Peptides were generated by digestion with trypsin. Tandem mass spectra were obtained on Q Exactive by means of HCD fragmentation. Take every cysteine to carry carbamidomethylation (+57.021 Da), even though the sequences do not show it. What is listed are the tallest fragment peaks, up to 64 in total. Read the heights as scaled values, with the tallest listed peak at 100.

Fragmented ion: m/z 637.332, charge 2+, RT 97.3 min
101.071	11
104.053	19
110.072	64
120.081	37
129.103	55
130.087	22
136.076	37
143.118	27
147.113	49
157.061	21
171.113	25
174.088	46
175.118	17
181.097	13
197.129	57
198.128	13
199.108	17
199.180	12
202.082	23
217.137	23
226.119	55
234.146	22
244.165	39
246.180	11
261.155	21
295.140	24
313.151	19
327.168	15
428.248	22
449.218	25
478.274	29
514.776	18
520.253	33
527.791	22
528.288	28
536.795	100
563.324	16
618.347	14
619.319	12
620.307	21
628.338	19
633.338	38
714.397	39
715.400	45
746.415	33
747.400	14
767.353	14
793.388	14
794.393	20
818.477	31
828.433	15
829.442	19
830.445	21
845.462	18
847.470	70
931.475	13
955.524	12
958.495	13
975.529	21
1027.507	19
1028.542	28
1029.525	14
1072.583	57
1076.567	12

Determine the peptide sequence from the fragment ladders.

The precursor at m/z 637.332 with charge 2+ has a neutral mass of 1272.649 Da.

y ladder, starting at 19.018 for water plus a proton, read from the C-terminus:
y1 147.113: +128.095 = K
y2 261.155: +114.042 = N
y4 449.218: +188.063 = a gap consistent with G + M, or S + T
y5 520.253: +71.035 = A
y6 633.338: +113.085 = L/I
y7 746.415: +113.077 = L/I
y8 847.470: +101.055 = T
y9 975.529: +128.059 = Q
y10 1072.583: +97.054 = P
Whole peptide (MH+) minus the last y ion: 201.07 = a gap consistent with N + S

Together the steps give [201.07 Da]PQTLLA[188.063 Da]NK, with each open stretch written as its mass. Each L may be isoleucine.

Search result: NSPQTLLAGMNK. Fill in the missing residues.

NS weighs 201.075, for the gap of 201.07.
GM weighs 188.062, for the gap of 188.063.
Peptide mass: 1272.650 Da (calculated).

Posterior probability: 99%
Labelled peaks:
m/z 101.071: Imm-Q
m/z 104.053: Imm-M
m/z 129.103: y1-H2O
m/z 130.087: y1-NH3
m/z 147.113: y1
m/z 174.088: a2
m/z 202.082: b2
m/z 261.155: y2
m/z 295.140: internal SPQ-H2O
m/z 313.151: internal SPQ
m/z 327.168: internal PQT
m/z 449.218: y4
m/z 520.253: y5
m/z 527.791: y10-H2O^2
m/z 528.288: y10-H2O^2+i
m/z 536.795: y10^2
m/z 633.338: y6
m/z 746.415: y7
m/z 830.445: y8-NH3
m/z 847.470: y8
m/z 958.495: y9-NH3
m/z 975.529: y9
m/z 1072.583: y10